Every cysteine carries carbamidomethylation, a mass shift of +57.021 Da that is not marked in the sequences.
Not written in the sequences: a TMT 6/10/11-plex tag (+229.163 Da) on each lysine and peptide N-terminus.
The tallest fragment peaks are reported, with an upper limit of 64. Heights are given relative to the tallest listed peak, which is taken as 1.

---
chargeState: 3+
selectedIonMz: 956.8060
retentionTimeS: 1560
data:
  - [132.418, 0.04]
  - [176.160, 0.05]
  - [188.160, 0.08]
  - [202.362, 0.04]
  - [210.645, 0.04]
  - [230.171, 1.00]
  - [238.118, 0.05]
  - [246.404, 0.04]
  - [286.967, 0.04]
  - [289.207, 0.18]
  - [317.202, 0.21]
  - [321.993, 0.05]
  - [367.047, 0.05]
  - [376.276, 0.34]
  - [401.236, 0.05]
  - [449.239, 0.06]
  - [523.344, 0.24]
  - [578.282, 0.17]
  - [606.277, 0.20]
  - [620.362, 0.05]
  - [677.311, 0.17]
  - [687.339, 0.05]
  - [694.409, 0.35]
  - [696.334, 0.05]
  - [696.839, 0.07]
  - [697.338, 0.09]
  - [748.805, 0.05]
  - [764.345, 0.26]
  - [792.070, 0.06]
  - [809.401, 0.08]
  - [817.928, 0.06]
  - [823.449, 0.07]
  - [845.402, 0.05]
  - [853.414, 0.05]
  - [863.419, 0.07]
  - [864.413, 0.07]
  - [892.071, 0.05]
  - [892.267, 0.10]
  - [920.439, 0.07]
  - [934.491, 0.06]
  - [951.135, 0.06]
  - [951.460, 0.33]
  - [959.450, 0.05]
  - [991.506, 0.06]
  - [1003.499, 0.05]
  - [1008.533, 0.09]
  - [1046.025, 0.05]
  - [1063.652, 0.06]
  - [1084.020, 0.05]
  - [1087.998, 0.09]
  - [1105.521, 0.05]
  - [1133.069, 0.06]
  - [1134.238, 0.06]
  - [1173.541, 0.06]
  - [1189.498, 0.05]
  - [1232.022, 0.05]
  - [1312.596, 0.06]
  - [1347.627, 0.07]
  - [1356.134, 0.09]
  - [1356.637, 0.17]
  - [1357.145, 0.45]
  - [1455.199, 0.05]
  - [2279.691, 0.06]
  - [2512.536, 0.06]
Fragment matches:
y1: 376.276
y2: 523.344
y4: 694.409
y5: 823.449
y7: 1008.533
y13(2+): 817.928
y17(2+): 1003.499
b1: 317.202
b3: 606.277
b4: 677.311
b5: 764.345
b6: 863.419
b7: 920.439
b9: 1105.521
b17(2+): 959.450
b19(2+): 1087.998
b21(2+): 1173.541
y3-NH3: 620.362
y6-NH3: 934.491
y7-NH3: 991.506
b6-H2O: 845.402
a1: 289.207
a2: 449.239
a3: 578.282
parent-NH3(3+): 951.135
whole tag: 230.171
Possible sequences:
* SCEASVGQGERPSASQGQEGNFK (confidence 99%)
Modifications: only the fixed ones
Chemical formula: C112[13C]8H192N34[15N]2O43S
Calculated mass: 2867.3874 Da
Mass error: +3.1 ppm
Matched intensity: 58%
Bond coverage: 14 of 22
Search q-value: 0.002
Taxon: Mus musculus
Measured neutral mass: 2867.396 Da

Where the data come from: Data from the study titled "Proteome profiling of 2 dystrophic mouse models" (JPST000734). Species: Mus musculus. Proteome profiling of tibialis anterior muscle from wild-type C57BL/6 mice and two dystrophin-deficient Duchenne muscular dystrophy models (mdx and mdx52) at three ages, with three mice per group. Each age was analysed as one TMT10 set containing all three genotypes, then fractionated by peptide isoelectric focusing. Recorded for this sample: strain: C57BL/6 background; material: tibialis anterior muscle; health: mixed: healthy and Duchenne muscular dystrophy models; time: 16 weeks of age; multiplexed genotypes: wild type, mdx, mdx52 (3 mice each); fraction: IEF fraction 64. Proteolysis: trypsin. Instrument and fragmentation method: Q Exactive, HCD.